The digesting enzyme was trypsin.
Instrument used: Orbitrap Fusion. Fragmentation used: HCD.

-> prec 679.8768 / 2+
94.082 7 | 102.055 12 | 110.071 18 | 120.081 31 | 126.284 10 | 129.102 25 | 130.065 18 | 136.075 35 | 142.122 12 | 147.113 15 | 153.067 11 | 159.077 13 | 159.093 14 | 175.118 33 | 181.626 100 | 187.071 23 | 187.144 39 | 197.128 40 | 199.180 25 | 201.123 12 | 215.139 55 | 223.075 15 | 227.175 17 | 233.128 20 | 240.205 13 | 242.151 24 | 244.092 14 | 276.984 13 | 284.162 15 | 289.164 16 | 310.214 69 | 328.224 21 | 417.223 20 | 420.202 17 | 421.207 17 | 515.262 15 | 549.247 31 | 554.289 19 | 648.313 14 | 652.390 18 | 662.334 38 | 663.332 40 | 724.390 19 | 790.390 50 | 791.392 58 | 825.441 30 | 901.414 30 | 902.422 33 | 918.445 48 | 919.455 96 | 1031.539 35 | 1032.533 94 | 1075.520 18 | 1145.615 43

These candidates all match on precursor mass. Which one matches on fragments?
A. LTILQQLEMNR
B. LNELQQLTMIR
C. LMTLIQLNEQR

LTILQQLEMNR, option A.

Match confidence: 0.99
Labelled peaks: 102.055: E immonium | 175.118: y1 | 187.144: a2 | 197.128: b2-H2O | 215.139: b2 | 289.164: y2 | 310.214: b3-H2O | 328.224: b3 | 420.202: y3 | 549.247: y4 | 662.334: y5 | 790.390: y6 | 901.414: y7-NH3 | 902.422: y7-NH3 M+1 | 918.445: y7 | 1031.539: y8